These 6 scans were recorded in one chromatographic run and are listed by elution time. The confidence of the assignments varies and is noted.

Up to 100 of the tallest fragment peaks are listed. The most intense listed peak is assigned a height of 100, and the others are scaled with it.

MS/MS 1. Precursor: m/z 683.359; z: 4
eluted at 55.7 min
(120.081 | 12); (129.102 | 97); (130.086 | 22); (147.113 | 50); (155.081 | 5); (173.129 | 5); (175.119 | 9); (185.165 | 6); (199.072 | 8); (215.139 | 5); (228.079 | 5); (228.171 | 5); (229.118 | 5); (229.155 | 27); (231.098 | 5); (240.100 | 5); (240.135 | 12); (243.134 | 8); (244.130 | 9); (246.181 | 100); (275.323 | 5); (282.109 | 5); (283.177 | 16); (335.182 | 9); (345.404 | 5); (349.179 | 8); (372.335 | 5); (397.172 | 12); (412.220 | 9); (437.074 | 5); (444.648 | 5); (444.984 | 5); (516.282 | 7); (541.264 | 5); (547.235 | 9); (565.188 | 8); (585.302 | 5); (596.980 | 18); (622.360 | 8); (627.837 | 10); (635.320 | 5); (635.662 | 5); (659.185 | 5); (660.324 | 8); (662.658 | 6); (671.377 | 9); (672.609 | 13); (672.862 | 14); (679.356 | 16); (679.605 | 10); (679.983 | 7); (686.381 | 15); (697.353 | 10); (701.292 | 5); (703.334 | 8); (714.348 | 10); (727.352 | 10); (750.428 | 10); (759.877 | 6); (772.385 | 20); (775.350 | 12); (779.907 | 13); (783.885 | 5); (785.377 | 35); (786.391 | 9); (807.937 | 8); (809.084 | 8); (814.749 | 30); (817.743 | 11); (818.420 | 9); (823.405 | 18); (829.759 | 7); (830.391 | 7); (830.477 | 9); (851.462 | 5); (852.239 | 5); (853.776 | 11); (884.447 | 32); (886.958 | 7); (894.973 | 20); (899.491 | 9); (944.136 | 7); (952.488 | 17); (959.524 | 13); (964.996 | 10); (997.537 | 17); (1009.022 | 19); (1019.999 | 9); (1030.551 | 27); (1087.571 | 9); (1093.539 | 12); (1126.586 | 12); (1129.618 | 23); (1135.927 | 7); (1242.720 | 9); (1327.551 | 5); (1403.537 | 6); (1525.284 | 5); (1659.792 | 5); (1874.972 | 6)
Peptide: (carb)-KKEEGVIDSSDKEIVAEAERLDVK [confident]
Modifications: carbamylation on the N-terminus
Cleavages seen: 15 of 23
Species: Homo sapiens
Annotation: 129.102 = y1-18, 130.086 = y1-17, 147.113 = y1, 228.171 = y2-18, 229.155 = y2-17, 246.181 = y2, 283.177 = b2-17, 349.179 = b6-17^2, 412.220 = b3-17, 541.264 = b4-17, 596.980 = y16^3, 635.320 = y17^3, 686.381 = y12^2, 697.353 = b6-17, 750.428 = y13^2, 807.937 = y14^2, 830.477 = y7, 851.462 = y15^2, 853.776 = y23^3, 894.973 = y16^2, 952.488 = y17^2, 959.524 = y8, 1009.022 = y18^2, 1030.551 = y9, 1129.618 = y10, 1242.720 = y11

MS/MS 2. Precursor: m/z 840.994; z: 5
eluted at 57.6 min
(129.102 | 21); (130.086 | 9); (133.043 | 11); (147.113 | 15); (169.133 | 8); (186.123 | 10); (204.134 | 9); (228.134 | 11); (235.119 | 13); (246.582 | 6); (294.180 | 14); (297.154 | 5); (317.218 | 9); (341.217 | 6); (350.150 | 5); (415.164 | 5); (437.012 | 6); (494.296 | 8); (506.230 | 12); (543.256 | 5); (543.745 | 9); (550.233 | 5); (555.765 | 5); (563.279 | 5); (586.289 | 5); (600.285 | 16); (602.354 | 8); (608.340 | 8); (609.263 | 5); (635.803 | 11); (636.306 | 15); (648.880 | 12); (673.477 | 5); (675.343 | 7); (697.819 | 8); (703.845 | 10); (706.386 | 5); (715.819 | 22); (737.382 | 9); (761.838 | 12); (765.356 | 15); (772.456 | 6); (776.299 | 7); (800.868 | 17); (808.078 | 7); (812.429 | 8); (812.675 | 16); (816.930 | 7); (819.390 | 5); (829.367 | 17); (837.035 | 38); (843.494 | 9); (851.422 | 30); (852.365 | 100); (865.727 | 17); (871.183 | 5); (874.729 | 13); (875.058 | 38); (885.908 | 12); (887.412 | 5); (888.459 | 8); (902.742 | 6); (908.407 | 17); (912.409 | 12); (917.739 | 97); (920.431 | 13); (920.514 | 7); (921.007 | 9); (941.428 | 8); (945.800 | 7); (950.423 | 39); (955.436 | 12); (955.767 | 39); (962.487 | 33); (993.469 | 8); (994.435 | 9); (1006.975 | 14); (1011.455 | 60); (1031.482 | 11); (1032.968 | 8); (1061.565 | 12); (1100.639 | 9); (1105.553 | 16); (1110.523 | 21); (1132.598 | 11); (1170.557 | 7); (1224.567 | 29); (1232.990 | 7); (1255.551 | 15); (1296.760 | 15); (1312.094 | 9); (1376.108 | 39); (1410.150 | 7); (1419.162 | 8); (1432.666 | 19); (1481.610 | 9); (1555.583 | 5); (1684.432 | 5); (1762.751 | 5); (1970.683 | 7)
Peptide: YC(cam)EKRDPHLAC(cam)VAYERGQC(cam)DLELINVC(cam)NENSLFK [confident]
Modifications: carbamidomethylation on C2, carbamidomethylation on C11, carbamidomethylation on C19 and carbamidomethylation on C27
Cleavages seen: 21 of 33
Species: Homo sapiens
Annotation: 129.102 = y1-18, 130.086 = y1-17, 133.043 = imm(C(cam)), 147.113 = y1, 204.134 = y3^2, 228.134 = IN internal, 235.119 = PH internal, 294.180 = y2, 341.217 = LIN internal, 494.296 = y4, 506.230 = y8^2, 543.745 = b8^2, 555.765 = y9^2, 600.285 = b9^2, 608.340 = y5, 635.803 = b10^2, 636.306 = b10^2 13C, 715.819 = b11^2, 737.382 = y6, 765.356 = b12^2, 800.868 = b13^2, 837.035 = b20^3, 851.422 = y7, 852.365 = b6, 874.729 = b21^3, 875.058 = b21^3 13C, 917.739 = b22^3, 955.436 = b23^3, 955.767 = b23^3 13C, 994.435 = y8-17, 1011.455 = y8, 1110.523 = y9, 1224.567 = y10, 1376.108 = b22^2

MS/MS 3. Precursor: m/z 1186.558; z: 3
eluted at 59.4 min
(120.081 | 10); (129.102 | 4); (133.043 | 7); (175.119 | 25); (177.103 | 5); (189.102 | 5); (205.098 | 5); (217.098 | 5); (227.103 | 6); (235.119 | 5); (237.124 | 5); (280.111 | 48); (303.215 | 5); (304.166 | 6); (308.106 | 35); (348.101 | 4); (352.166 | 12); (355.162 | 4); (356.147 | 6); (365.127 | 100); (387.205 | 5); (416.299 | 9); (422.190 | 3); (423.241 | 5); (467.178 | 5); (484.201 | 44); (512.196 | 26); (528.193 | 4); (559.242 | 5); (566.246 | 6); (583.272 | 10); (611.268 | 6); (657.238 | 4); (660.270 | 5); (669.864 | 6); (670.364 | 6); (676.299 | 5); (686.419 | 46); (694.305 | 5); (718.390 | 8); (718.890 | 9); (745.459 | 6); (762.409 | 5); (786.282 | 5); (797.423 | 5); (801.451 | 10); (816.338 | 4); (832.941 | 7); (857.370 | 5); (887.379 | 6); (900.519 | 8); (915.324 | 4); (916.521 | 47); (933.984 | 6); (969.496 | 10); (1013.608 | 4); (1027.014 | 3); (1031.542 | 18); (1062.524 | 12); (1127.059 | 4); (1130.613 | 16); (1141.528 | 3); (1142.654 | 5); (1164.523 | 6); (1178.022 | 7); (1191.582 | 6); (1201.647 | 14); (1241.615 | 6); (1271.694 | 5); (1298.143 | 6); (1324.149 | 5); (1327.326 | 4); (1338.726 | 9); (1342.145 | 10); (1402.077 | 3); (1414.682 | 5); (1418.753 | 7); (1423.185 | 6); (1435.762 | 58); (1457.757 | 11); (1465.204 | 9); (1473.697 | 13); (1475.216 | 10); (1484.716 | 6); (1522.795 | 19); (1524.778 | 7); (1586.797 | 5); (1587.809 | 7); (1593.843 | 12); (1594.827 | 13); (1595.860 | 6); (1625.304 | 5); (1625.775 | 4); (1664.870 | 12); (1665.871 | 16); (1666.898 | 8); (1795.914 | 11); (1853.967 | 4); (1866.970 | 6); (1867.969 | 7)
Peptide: C(cam)FGFVTYSNVEEADAAMAASPHAVDGNTVELKR picked at isotope +1 [probable]
Modifications: carbamidomethylation on C1
Cleavages seen: 26 of 32
Species: Homo sapiens
Annotation: 120.081 = imm(F), 133.043 = a1, 175.119 = y1, 177.103 = FG-28 internal, 205.098 = FG internal, 235.119 = PH internal, 280.111 = a2, 303.215 = y2, 304.166 = GFV internal, 308.106 = b2, 352.166 = FGF internal, 365.127 = b3, 416.299 = y3, 484.201 = a4, 512.196 = b4, 583.272 = a5, 611.268 = b5, 669.864 = y12^2, 670.364 = y12^2 13C, 694.305 = b6-18, 718.390 = y13^2, 718.890 = y13^2 13C, 745.459 = y6, 797.423 = y15^2, 832.941 = y16^2, 857.370 = b7-18, 916.521 = y8, 933.984 = y18^2, 969.496 = y19^2, 1027.014 = y20^2, 1031.542 = y9, 1062.524 = y21^2, 1127.059 = y22^2, 1130.613 = y10, 1191.582 = y23^2, 1201.647 = y11, 1298.143 = y25^2, 1338.726 = y12, 1414.682 = y27-17^2, 1418.753 = y13-17, 1423.185 = y27^2, 1435.762 = y13, 1465.204 = y28-17^2, 1473.697 = y28^2, 1522.795 = y14, 1593.843 = y15, 1625.304 = y31^2, 1664.870 = y16, 1665.871 = y16 13C, 1795.914 = y17, 1866.970 = y18, 1867.969 = y18 13C

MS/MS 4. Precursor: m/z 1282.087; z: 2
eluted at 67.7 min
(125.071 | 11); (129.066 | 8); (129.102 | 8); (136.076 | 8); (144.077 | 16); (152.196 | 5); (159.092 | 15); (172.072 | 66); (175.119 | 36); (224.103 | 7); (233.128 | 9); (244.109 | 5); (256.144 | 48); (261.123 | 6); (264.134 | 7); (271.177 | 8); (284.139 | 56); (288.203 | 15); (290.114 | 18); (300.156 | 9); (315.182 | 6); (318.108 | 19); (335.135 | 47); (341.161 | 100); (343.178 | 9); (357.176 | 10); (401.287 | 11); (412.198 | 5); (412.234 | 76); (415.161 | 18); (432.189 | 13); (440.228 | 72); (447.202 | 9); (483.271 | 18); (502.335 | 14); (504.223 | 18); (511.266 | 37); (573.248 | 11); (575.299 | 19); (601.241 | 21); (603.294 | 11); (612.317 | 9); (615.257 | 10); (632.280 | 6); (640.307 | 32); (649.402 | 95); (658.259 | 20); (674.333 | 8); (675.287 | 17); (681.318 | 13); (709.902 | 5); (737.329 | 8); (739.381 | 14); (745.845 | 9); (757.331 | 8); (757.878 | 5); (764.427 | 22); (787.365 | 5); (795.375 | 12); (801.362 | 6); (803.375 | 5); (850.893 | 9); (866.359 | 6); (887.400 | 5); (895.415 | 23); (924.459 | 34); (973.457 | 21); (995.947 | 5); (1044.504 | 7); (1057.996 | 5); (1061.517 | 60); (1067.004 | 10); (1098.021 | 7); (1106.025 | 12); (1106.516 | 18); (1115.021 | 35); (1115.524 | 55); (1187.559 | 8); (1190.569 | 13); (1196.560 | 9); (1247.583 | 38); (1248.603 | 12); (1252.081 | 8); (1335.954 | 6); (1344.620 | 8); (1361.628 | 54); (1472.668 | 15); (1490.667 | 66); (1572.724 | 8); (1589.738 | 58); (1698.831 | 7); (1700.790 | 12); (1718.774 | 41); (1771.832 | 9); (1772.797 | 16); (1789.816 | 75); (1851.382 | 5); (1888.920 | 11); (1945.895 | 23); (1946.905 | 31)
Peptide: (carb)-QYPWGVAEVENGEHC(cam)DFTILR [confident]
Modifications: carbamylation on the N-terminus and carbamidomethylation on C15
Cleavages seen: 20 of 20
Species: Homo sapiens
Annotation: 136.076 = imm(Y), 144.077 = a1, 159.092 = imm(W), 172.072 = b1, 175.119 = y1, 233.128 = YP-28 internal, 244.109 = WG internal, 256.144 = PW-28 internal, 261.123 = YP internal, 271.177 = y2-17, 284.139 = PW internal, 288.203 = y2, 300.156 = VAE internal, 318.108 = b2-17, 335.135 = b2, 341.161 = PWG internal, 343.178 = WGV internal, 357.176 = GVAE internal, 401.287 = y3, 415.161 = b3-17, 432.189 = b3, 440.228 = PWGV internal, 447.202 = YPW internal, 502.335 = y4, 504.223 = YPWG internal, 511.266 = PWGVA internal, 601.241 = b4-17, 640.307 = PWGVAE internal, 649.402 = y5, 658.259 = b5-17, 675.287 = b5, 681.318 = y11^2, 737.329 = y12-17^2, 745.845 = y12^2, 757.331 = b6-17, 764.427 = y6, 795.375 = y13^2, 850.893 = y14-18^2, 895.415 = y15^2, 924.459 = y7, 973.457 = y17^2, 1044.504 = y8-17, 1061.517 = y8, 1106.025 = y19-18^2, 1106.516 = y19-17^2, 1115.021 = y19^2, 1115.524 = y19^2 13C, 1187.559 = y20-18^2, 1190.569 = y9, 1196.560 = y20^2, 1247.583 = y10, 1361.628 = y11, 1472.668 = y12-18, 1490.667 = y12, 1572.724 = y13-17, 1589.738 = y13, 1718.774 = y14, 1772.797 = y15-17, 1789.816 = y15, 1945.895 = y17, 1946.905 = y17 13C

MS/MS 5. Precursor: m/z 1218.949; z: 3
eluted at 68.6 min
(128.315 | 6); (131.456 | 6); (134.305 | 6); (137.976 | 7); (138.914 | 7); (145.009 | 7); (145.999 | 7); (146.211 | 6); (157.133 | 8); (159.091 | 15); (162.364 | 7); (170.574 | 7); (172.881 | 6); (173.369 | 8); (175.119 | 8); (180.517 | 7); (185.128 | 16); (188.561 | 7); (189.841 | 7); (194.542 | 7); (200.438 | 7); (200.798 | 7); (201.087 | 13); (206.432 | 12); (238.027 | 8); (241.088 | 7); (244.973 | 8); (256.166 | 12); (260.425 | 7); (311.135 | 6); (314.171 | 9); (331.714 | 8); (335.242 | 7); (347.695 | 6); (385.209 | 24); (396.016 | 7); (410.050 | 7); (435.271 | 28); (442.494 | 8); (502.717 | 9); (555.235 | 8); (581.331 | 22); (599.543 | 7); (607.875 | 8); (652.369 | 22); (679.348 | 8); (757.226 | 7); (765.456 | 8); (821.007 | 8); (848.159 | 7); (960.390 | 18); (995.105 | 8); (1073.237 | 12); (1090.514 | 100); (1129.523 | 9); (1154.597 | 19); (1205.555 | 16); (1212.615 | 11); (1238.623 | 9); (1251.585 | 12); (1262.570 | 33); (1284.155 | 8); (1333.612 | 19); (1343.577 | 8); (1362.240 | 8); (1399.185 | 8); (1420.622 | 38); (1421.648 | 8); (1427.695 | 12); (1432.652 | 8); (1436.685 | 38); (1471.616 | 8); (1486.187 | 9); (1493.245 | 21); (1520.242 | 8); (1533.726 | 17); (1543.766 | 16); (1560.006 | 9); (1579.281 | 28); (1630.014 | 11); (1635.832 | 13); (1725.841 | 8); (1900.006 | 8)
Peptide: LAAELATLGALEQQREAGAEVLSAGDGPGAEEDFLR [probable]
Modifications: none
Cleavages seen: 17 of 35
Species: Homo sapiens
Annotation: 157.133 = a2, 175.119 = y1, 185.128 = b2, 201.087 = AE internal, 256.166 = b3, 314.171 = AEL internal, 385.209 = b4, 435.271 = y3, 652.369 = b7-18, 679.348 = y5, 765.456 = b8-18, 1090.514 = y10, 1205.555 = y11, 1251.585 = y24^2, 1262.570 = y12, 1333.612 = y13, 1399.185 = y27-18^2, 1420.622 = y14, 1427.695 = y28-18^2, 1436.685 = y28^2, 1493.245 = y29^2, 1533.726 = y15, 1543.766 = y30^2, 1579.281 = y31^2, 1635.832 = y32^2

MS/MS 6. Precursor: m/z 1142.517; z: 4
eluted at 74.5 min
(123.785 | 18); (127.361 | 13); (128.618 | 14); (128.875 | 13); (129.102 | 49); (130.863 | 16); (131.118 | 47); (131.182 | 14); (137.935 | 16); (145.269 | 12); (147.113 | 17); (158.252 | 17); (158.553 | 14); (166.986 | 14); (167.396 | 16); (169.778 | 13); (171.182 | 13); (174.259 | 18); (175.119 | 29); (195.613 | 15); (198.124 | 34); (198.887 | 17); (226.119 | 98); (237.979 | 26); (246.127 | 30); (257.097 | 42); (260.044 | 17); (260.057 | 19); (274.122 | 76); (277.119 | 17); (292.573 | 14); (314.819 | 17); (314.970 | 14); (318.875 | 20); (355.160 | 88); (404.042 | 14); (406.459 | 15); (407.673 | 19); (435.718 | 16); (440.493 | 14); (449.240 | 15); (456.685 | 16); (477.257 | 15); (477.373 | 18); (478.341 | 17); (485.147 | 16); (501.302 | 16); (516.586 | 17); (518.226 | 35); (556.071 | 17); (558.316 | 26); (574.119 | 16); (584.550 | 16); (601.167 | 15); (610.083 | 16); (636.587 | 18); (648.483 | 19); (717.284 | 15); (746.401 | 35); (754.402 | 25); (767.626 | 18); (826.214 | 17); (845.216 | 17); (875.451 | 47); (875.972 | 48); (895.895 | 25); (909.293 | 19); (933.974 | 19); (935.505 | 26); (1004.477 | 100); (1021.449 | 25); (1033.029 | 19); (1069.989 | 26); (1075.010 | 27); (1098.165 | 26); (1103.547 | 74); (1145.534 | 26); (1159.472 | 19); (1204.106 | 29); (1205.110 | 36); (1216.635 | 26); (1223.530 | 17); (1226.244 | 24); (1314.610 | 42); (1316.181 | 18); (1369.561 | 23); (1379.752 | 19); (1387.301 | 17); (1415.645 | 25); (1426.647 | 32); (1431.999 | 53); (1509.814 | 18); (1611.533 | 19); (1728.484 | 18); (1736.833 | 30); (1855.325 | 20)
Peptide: IC(cam)PQEYTC(cam)C(cam)TTEMEDKLSQQSKLEFEN(deam)LVEETSHFVR [unlikely] / IC(cam)PQ(deam)EYTC(cam)C(cam)TTEMEDKLSQQSKLEFENLVEETSHFVR [unlikely] / IC(cam)PQEYTC(cam)C(cam)TTEMEDKLSQQSKLEFENLVEETSHFVR picked at isotope +1 [unlikely]
Species: Homo sapiens
Annotation (top candidate): 175.119 = y1, 246.127 = a2, 274.122 = b2, 355.160 = PQE internal, 518.226 = PQEY internal, 558.316 = y4, 746.401 = y6, 875.451 = y7, 1004.477 = y8, 1033.029 = y17^2, 1103.547 = y9, 1216.635 = y10, 1314.610 = y11-17, 1316.181 = y22-18^2, 1431.999 = y35^3, 1736.833 = y14

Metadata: Sample source (organism): Homo sapiens. Experimental condition: clinical group: histologically normal; time: fetal; material: ovary; extract: basic reversed-phase peptide fractionation; method: basic reversed-phase fractionation, LTQ Orbitrap Elite; fraction: 22. Proteins were digested with trypsin. The fragments were produced by HCD.